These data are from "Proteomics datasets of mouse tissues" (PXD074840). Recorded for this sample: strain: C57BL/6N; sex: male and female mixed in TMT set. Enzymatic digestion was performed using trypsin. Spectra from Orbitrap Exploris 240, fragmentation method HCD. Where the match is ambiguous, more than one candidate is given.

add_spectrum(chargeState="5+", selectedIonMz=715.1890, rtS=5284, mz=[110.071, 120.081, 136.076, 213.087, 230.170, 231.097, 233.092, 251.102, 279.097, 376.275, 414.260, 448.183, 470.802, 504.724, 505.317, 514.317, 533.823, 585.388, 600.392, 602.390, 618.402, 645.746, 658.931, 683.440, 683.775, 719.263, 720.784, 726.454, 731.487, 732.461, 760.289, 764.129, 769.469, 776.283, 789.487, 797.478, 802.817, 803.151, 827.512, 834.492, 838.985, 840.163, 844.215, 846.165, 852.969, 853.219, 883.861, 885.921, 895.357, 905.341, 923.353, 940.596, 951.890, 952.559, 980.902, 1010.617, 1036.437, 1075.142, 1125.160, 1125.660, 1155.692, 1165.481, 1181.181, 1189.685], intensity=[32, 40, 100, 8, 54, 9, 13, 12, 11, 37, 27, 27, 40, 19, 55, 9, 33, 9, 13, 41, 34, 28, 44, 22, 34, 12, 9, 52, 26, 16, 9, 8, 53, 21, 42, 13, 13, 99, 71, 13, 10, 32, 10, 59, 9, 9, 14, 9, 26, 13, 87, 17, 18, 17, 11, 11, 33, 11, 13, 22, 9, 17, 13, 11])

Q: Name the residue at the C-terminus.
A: K, lysine.

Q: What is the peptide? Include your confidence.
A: YDTDHSGFIETEELK[TMT6plex]NFLK[TMT6plex]DLLEK[TMT6plex], 0.99

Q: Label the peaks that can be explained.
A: 136.08 [imm(Y)] | 803.15 [y14+++] | 923.35 [b8] | 846.17 [y15+++] | 505.32 [y2] | 230.17 [whole tag] | 769.47 [y13+++] | 726.45 [y12+++] | 658.93 [y7++] | 789.49 [y9++] | 602.39 [y6++] | 120.08 [imm(F)] | 376.28 [y1] | 683.78 [y11+++ isotope] | 618.40 [y3] | 1036.44 [b9] | 110.07 [imm(H)] | 645.75 [y10+++] | 731.49 [y4] | 895.36 [a8] | 683.44 [y11+++] | 776.28 [b7] | 951.89 [y18+++] | 1165.48 [b10] | 732.46 [y8++] | 883.86 [y16+++] | 905.34 [b8-H2O] | 600.39 [y3-H2O] | 719.26 [b6] | 251.10 [a2] | 980.90 [y19+++] | 279.10 [b2] | 231.10 [int(ET)] | 585.39 [int(LK[TMT6plex]N)] | 213.09 [int(ET-H2O)]

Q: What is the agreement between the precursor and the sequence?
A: The theoretical m/z is 715.1886, which gives an error of +0.6 ppm.

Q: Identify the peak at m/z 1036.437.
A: The peak at m/z 1036.437 belongs to b9, i.e. the first 9 residues (YDTDHSGFI), charge 1+.